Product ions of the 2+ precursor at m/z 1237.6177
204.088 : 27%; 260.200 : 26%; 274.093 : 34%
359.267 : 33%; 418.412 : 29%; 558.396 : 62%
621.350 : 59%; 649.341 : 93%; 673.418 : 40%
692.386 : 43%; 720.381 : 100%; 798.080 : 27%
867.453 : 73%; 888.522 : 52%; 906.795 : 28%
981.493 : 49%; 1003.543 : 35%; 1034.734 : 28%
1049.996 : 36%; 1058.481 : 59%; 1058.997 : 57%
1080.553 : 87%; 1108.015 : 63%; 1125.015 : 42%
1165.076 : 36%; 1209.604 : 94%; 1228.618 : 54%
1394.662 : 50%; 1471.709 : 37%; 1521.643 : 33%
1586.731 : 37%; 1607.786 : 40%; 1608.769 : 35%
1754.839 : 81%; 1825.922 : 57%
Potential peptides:
* ILNNGHAFNVEFDDSQDKAVLK (99%)
PTMs: none
Elemental formula: C109H168N30O36
Monoisotopic mass: 2473.2238 Da
Explained intensity: 82%
Bond coverage: 12 of 21
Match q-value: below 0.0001
Source protein: Carbonic anhydrase 2 (CA2, P00918)
Organism: Homo sapiens
Fragment annotation: 260.200: y2; 359.267: y3; 558.396: y5; 621.350: a6; 649.341: b6; 673.418: y6; 692.386: a7; 720.381: b7; 867.453: b8; 888.522: y8; 981.493: b9; 1003.543: y9; 1049.996: b19-NH3++; 1058.481: b19++; 1058.997: y19-NH3++; 1080.553: b10; 1108.015: b20++; 1209.604: b11; 1228.618: prec-H2O++; 1394.662: y12; 1471.709: b13; 1586.731: b14; 1607.786: y14; 1754.839: y15; 1825.922: y16

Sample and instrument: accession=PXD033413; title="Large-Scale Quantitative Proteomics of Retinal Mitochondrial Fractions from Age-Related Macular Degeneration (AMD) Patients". The sample was prepared from Homo sapiens. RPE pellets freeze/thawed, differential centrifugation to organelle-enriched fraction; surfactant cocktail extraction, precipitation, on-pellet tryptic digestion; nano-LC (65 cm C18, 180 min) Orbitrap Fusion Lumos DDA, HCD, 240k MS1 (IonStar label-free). Sample details: material: retinal pigment epithelium, organelle-enriched fraction; clinical group: early AMD (Minnesota Grading System stage 2). Protease used: trypsin. MS instrument: Orbitrap Fusion Lumos.